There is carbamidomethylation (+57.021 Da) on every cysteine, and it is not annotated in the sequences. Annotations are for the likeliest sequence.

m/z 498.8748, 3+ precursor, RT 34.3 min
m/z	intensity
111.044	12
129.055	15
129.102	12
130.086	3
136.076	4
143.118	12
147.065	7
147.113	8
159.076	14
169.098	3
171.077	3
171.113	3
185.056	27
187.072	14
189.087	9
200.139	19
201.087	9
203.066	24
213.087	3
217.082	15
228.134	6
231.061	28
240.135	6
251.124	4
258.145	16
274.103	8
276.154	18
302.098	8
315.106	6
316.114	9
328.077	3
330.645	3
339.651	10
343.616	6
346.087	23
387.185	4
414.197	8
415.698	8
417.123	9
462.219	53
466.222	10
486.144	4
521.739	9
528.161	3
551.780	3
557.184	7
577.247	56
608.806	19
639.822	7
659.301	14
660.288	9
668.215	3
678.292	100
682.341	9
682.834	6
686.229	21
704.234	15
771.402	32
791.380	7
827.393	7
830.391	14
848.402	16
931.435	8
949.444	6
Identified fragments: 147.113 = y1 +K | 276.154 = y2 +E | 462.219 = y4 +GE | 577.247 = y5 +D | 678.292 = y6 +T | 339.651 = y6++ | 791.380 = y7 +L | 848.402 = y8 +G | 949.444 = y9 +T | 231.061 = b2 +DD | 346.087 = b3 +D | 417.123 = b4 +A | 704.234 = b7 +ETG | 129.102 = y1-H2O | 130.086 = y1-NH3 | 258.145 = y2-H2O | 387.185 = y3-H2O | 660.288 = y6-H2O | 330.645 = y6-H2O++ | 830.391 = y8-H2O | 415.698 = y8-H2O++ | 931.435 = y9-H2O | 466.222 = y9-H2O++ | 328.077 = b3-H2O | 528.161 = b5-H2O | 686.229 = b7-H2O | 203.066 = a2 | 143.118 = GL-CO internal | 159.076 = TG internal | 171.113 = GL internal | 187.072 = DA internal | 189.087 = TD-CO internal | 201.087 = AE internal | 217.082 = TD internal | 274.103 = TDG internal | 302.098 = DDA internal | 316.114 = DAE internal
Call: DDDAETGLTDGEEK
Chance of being right: 0.99
Close rivals: none close
Modifications: none
Calculated monoisotopic mass: 1493.6005 Da
Mass error: +1.4 ppm
Source protein: Synaptotagmin-1 (SYT1, P21579)
Protein positions: 121-134
Measured neutral mass: 1493.603 Da

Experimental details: The biological material was derived from Homo sapiens. Enzyme: trypsin. Fragmentation by HCD.